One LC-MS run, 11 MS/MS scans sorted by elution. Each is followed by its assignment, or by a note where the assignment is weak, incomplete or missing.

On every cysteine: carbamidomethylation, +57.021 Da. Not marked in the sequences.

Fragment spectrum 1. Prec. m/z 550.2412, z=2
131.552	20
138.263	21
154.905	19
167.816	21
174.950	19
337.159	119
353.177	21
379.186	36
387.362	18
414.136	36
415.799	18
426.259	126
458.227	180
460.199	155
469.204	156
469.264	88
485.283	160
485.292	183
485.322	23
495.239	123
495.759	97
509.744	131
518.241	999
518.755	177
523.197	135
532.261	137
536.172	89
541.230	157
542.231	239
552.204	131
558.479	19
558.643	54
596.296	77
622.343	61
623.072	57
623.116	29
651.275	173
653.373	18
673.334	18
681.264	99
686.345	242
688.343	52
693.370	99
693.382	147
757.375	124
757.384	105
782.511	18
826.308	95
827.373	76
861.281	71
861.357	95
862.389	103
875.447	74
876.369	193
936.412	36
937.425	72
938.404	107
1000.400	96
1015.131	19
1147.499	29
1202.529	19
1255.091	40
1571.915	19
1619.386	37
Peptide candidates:
* VY[Phospho]AHQM[Oxidation]VR [90%]
Mods: phosphorylation on Y2 and oxidation on M6; Elemental formula: C44H71N14O15PS; Calculated monoisotopic mass: 1098.4682 Da; Backbone bonds with an ion: 4 of 7
Annotation: {"686.345": "y5", "757.375": "y6", "379.186": "y6++", "1000.400": "y7", "414.136": "b3", "826.308": "b6", "485.283": "y4-CH4SO", "532.261": "y4-NH3", "622.343": "y5-CH4SO", "861.357": "b7-CH4SO", "518.241": "precursor-CH4SO++", "541.230": "precursor-H2O++"}

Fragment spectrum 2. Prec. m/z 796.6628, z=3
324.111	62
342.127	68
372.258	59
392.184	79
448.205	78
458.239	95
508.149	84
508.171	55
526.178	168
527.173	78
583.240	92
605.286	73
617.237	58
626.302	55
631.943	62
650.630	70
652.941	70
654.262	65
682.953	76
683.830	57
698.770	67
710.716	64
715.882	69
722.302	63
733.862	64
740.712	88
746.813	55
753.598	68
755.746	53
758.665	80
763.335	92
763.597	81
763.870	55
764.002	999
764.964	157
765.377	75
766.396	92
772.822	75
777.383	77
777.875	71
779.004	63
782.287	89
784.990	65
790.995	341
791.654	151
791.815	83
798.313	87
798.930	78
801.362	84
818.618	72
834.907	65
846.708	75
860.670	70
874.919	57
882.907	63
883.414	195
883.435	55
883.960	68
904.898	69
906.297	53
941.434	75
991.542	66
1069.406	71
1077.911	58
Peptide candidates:
* [Gln->pyro-Glu]-QTES[Phospho]DPDADRTTLNHADHSSK [75%]
* [Gln->pyro-Glu]-QT[Phospho]ESDPDADRTTLNHADHSSK [10%]
Annotation (best match): {"458.239": "y4", "448.205": "y8++", "683.830": "y12++", "882.907": "y16++", "682.953": "y18+++", "342.127": "b3", "1077.911": "b19++", "763.335": "y7-H2O", "324.111": "b3-H2O", "526.178": "b5-H3PO4", "1069.406": "b19-NH3++", "764.002": "precursor-H3PO4+++"}

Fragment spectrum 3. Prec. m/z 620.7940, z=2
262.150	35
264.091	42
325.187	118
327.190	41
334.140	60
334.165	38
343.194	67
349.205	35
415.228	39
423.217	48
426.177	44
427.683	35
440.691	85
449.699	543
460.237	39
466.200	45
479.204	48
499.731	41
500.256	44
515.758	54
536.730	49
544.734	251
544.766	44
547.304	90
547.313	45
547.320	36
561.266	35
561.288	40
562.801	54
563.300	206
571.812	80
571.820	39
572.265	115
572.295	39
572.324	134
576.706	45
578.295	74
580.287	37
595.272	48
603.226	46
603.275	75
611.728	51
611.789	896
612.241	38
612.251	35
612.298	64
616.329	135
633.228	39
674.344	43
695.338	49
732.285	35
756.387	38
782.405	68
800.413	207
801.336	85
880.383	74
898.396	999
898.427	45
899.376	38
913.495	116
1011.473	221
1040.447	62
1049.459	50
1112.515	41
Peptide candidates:
* QTLPSS[Phospho]PTTTK [95%]
Mods: phosphorylation on S6; Elemental formula: C49H86N13O22P; Calculated monoisotopic mass: 1239.5748 Da; Backbone bonds with an ion: 6 of 10
Annotation: {"349.205": "y3", "547.313": "y5", "801.336": "y7", "898.396": "y8", "449.699": "y8++", "1011.473": "y9", "1112.515": "y10", "343.194": "b3", "616.329": "y6-H3PO4", "800.413": "y8-H3PO4", "880.383": "y8-H2O", "440.691": "y8-H2O++", "913.495": "y9-H3PO4", "325.187": "b3-H2O", "423.217": "b4-NH3", "571.812": "precursor-H3PO4++", "611.789": "precursor-H2O++"}

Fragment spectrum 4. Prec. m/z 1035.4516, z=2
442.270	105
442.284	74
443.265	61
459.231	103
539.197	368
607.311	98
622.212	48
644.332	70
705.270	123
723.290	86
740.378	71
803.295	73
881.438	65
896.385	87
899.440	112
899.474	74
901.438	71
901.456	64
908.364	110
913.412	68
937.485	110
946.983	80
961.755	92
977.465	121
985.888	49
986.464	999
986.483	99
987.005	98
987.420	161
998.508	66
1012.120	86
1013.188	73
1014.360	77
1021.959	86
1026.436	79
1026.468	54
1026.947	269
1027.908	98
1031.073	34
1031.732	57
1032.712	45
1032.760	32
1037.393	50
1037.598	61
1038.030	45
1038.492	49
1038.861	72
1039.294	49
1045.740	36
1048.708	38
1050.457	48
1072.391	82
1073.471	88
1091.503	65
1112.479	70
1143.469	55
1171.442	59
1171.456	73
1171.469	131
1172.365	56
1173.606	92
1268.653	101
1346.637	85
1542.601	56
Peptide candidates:
* RS[Phospho]SQPS[Phospho]PTAVPASDSPPTK [35%]
* RSS[Phospho]QPS[Phospho]PTAVPASDSPPTK [35%]
* RS[Phospho]SQPSPT[Phospho]AVPASDSPPTK [5%]
* RSS[Phospho]QPSPT[Phospho]AVPASDSPPTK [5%]
Annotation (best match): {"442.270": "y4", "644.332": "y6", "899.440": "y9", "998.508": "y10", "539.197": "b4", "1072.391": "b9", "1171.456": "b10", "881.438": "y9-H2O", "705.270": "b6-H3PO4", "1073.471": "b10-H3PO4", "913.412": "b18-H3PO4++", "986.464": "precursor-H3PO4++", "1026.436": "precursor-H2O++", "1026.947": "precursor-NH3++"}

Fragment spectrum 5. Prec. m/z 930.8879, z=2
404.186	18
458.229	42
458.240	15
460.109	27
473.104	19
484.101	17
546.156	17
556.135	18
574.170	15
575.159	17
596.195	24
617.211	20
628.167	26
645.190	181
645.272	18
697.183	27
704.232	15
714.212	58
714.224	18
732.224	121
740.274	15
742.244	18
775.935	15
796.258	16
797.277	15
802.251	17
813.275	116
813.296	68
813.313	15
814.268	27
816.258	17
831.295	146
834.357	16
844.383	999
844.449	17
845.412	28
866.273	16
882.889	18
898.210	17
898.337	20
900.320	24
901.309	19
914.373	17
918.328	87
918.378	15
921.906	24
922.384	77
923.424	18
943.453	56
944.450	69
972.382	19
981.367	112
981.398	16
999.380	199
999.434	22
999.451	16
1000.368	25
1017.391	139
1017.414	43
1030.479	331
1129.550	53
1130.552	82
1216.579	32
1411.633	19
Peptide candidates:
* TDY[Phospho]NASVSVPDSSGPER [90%]
Mods: phosphorylation on Y3; Elemental formula: C73H114N21O34P; Calculated monoisotopic mass: 1859.7575 Da; Backbone bonds with an ion: 7 of 16
Annotation: {"458.240": "y4", "844.383": "y8", "943.453": "y9", "1030.479": "y10", "1129.550": "y11", "1216.579": "y12", "460.109": "b3", "645.190": "b5", "732.224": "b6", "831.295": "b7", "918.328": "b8", "1017.391": "b9", "556.135": "b4-H2O", "628.167": "b5-NH3", "714.212": "b6-H2O", "813.275": "b7-H2O", "814.268": "b7-NH3", "900.320": "b8-H2O", "901.309": "b8-NH3", "999.380": "b9-H2O", "1000.368": "b9-NH3", "704.232": "a6", "922.384": "precursor-NH3++", "473.104": "internal DY[Phospho]N"}

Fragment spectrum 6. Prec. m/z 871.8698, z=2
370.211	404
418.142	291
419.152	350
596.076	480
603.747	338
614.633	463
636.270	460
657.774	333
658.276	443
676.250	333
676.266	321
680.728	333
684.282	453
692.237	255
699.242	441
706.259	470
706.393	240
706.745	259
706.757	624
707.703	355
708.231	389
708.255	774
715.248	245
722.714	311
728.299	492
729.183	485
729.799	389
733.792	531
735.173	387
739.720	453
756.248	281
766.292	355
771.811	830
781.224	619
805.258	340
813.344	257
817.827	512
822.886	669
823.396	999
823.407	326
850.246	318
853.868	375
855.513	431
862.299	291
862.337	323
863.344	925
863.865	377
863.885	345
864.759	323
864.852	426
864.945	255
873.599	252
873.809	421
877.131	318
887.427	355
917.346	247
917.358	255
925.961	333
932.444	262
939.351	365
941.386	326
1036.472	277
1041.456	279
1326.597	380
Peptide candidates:
* IHSDCAANQQVTY[Phospho]R [30%]
* IHSDCAANQQVT[Phospho]YR [15%]
* IHS[Phospho]DCAANQQVTYR [10%]
Annotation (best match): {"418.142": "y2", "684.282": "b6", "728.299": "y5-H2O", "1041.456": "y8-H2O", "822.886": "precursor-H3PO4++", "863.344": "precursor-NH3++"}

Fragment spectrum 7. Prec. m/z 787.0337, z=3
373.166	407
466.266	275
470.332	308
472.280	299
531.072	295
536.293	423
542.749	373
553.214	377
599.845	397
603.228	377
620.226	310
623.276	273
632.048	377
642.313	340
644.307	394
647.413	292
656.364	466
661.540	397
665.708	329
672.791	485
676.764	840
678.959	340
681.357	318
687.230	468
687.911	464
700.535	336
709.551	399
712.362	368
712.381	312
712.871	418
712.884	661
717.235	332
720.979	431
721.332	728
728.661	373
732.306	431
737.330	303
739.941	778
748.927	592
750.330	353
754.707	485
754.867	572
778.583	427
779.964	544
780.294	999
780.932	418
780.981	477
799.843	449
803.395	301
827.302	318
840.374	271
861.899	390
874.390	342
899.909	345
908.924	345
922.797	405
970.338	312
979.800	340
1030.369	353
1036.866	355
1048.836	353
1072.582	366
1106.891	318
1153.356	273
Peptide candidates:
* TPESQPDT[Phospho]PPGTPLVSQDEKR [45%]
* T[Phospho]PESQPDTPPGTPLVSQDEKR [10%]
Annotation (best match): {"536.293": "y9++", "712.381": "y13++", "908.924": "y16++", "899.909": "y16-H2O++", "623.276": "b6-NH3"}

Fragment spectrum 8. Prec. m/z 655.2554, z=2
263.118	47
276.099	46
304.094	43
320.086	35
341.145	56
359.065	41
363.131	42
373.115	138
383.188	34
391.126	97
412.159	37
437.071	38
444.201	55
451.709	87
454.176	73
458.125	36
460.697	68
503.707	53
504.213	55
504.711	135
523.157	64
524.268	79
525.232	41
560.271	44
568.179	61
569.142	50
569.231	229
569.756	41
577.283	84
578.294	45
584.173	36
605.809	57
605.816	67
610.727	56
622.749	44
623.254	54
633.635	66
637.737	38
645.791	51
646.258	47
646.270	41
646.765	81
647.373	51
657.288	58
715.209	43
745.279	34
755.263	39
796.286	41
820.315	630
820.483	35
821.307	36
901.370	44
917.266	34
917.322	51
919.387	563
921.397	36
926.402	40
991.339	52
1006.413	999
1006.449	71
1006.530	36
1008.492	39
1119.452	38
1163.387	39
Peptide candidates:
* DGMSVY[Phospho]DSLDK [99%]
Mods: phosphorylation on Y6; Elemental formula: C51H81N12O24PS; Calculated monoisotopic mass: 1308.4945 Da; Backbone bonds with an ion: 6 of 10
Annotation: {"577.283": "y5", "820.315": "y6", "919.387": "y7", "1006.413": "y8", "503.707": "y8++", "569.231": "y9++", "304.094": "b3", "391.126": "b4", "1163.387": "b10", "901.370": "y7-H2O", "1119.452": "y9-H2O", "373.115": "b4-H2O", "715.209": "b6-H2O", "917.266": "b8-H2O", "276.099": "a3", "363.131": "a4", "646.258": "precursor-H2O++", "359.065": "internal Y[Phospho]D", "504.213": "y8++ isotope"}

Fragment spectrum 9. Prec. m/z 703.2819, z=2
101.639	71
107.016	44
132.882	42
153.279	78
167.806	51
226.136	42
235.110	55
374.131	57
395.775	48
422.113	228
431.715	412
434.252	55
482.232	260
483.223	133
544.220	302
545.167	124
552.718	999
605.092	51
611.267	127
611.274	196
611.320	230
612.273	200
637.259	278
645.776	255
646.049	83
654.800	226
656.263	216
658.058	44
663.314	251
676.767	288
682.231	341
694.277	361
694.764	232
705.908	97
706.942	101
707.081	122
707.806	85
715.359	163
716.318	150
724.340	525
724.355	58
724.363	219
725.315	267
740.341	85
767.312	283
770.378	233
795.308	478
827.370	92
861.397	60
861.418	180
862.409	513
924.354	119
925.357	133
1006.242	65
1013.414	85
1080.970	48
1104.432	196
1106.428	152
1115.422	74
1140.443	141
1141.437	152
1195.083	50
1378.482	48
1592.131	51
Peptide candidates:
* DSVY[Phospho]HIECFR [99%]
Mods: phosphorylation on Y4; Elemental formula: C58H85N16O21PS; Calculated monoisotopic mass: 1404.5534 Da; Backbone bonds with an ion: 6 of 9
Annotation: {"611.267": "y4", "724.340": "y5", "861.397": "y6", "1104.432": "y7", "552.718": "y7++", "645.776": "y9++", "545.167": "b4", "682.231": "b5", "795.308": "b6", "924.354": "b7", "637.259": "y9-NH3++", "767.312": "a6", "694.277": "precursor-H2O++", "694.764": "precursor-NH3++", "925.357": "b7 isotope"}

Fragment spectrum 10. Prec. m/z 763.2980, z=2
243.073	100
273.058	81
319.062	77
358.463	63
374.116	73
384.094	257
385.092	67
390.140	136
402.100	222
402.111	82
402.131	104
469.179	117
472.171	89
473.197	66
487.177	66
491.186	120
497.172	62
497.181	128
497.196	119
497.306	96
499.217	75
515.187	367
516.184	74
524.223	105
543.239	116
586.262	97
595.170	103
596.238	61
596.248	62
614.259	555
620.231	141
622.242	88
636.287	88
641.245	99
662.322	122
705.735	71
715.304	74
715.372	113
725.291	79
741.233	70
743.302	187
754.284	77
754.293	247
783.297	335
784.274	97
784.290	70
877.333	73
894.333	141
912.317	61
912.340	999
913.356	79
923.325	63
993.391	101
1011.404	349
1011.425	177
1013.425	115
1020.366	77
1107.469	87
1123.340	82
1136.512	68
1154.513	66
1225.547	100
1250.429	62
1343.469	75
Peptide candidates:
* GY[Phospho]TLVEYETY[Phospho]K [95%]
Mods: phosphorylation on Y2 and phosphorylation on Y10; Elemental formula: C64H94N12O27P2; Calculated monoisotopic mass: 1524.5827 Da; Backbone bonds with an ion: 8 of 10
Annotation: {"390.140": "y2", "491.186": "y3", "620.231": "y4", "783.297": "y5", "912.340": "y6", "1011.404": "y7", "1225.547": "y9", "402.111": "b3", "515.187": "b4", "614.259": "b5", "743.302": "b6", "894.333": "y6-H2O", "993.391": "y7-H2O", "497.196": "y7-H2O++", "1107.469": "y8-NH3", "384.094": "b3-H2O", "497.181": "b4-H2O", "596.248": "b5-H2O", "725.291": "b6-H2O", "374.116": "a3", "586.262": "a5", "715.304": "a6", "754.293": "precursor-H2O++"}

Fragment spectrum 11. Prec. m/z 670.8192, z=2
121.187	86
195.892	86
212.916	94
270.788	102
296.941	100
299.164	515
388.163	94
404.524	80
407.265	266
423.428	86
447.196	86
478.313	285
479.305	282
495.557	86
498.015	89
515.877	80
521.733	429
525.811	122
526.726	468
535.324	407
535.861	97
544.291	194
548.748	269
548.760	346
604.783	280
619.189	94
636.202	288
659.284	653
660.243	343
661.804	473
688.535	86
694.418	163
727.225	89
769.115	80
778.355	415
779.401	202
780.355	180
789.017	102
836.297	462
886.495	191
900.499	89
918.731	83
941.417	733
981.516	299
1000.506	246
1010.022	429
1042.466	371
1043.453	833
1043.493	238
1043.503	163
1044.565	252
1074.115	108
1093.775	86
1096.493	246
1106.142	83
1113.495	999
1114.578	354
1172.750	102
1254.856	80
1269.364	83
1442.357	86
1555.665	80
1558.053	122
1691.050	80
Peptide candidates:
* NIATYY[Phospho]GAFIK [95%]
Mods: phosphorylation on Y6; Elemental formula: C61H90N13O19P; Calculated monoisotopic mass: 1339.6214 Da; Backbone bonds with an ion: 6 of 10
Annotation: {"407.265": "y3", "535.324": "y5", "778.355": "y6", "941.417": "y7", "1042.466": "y8", "521.733": "y8++", "1113.495": "y9", "548.748": "y9-NH3++", "604.783": "y10-H2O++", "661.804": "precursor-H2O++"}

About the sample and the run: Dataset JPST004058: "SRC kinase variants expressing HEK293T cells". The sample derives from Homo sapiens. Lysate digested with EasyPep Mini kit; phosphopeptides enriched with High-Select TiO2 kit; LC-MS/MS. Recorded for this sample: strain: HEK293T; material: cell lysate; extract: TiO2 phosphopeptide enrichment. Proteins were digested with trypsin.